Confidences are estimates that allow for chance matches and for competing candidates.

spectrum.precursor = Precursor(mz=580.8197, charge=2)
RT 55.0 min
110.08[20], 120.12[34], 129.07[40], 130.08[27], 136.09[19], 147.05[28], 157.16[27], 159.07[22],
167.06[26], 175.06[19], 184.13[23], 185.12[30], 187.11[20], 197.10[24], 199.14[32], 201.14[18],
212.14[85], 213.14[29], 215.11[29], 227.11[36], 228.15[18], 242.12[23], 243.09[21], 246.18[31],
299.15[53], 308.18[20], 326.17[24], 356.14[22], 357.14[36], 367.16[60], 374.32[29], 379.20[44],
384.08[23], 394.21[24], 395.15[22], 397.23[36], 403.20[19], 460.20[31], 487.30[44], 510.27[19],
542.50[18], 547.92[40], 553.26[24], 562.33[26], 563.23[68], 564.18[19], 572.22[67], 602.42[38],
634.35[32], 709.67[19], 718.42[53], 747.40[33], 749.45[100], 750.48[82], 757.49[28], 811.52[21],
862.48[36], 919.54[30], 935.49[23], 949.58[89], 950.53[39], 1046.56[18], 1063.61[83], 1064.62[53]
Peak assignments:
ion	m/z
y1	147.05
y2	246.18
y3	374.32
y4	487.30
y5	602.42
y6	749.45
y7	862.48
y8	949.58
y9	1063.61
b2	212.14
b3	299.15
y1-H2O	129.07
y9-NH3	1046.56
b4-H2O	394.21
a2	184.13
parent-H2O 2+	572.22
Imm-F	120.12
y8 M+1	950.53
y9 M+1	1064.62
ID: PNSLFDIQVK
Reliability: 0.99
Modifications: none | Formula: C53H85N13O16 | Calculated mass: 1159.6237 Da | Explained intensity: 41% | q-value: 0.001 | Organism: Homo sapiens | Order taken from the database: none

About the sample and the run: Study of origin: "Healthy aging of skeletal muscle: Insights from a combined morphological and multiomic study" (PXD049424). Taxonomy: Homo sapiens. The sample: material: skeletal muscle biopsy; clinical group: healthy (no neuromuscular disorder); extract: whole tissue protein lysate, tryptic digest. Digestion of the proteins employed trypsin. Which instrument and fragmentation? Orbitrap Fusion Lumos and HCD. Low-resolution MS/MS; allow 0.5 m/z on fragment masses.